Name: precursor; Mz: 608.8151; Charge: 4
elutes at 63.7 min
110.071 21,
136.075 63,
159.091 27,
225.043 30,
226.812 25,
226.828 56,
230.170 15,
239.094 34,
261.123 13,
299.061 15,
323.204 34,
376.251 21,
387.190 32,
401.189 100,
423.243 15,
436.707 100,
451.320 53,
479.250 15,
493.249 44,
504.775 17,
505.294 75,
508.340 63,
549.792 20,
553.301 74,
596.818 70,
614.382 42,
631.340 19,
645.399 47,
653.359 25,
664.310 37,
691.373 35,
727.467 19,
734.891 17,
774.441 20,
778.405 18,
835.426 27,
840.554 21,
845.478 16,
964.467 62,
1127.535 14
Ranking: {"(tmtpro)-AEWSGEYISPYAEHGK(tmtpro)": 0.99}
Intensity explained: 57%; Bonds covered: 15 of 15; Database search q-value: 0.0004
Annotated peaks:
451.320: y1
508.340: y2
645.399: y3
323.204: y3 2+
774.441: y4
845.478: y5
423.243: y5 2+
504.775: y6 2+
553.301: y7 2+
596.818: y8 2+
653.359: y9 2+
734.891: y10 2+
376.251: b1
505.294: b2
691.373: b3
778.405: b4
835.426: b5
964.467: b6
1127.535: b7
261.123: PY internal
110.071: imm(H)
136.075: imm(Y)
159.091: imm(W)

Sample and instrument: Digestion: trypsin. What were the spectra measured on? Orbitrap Fusion Lumos.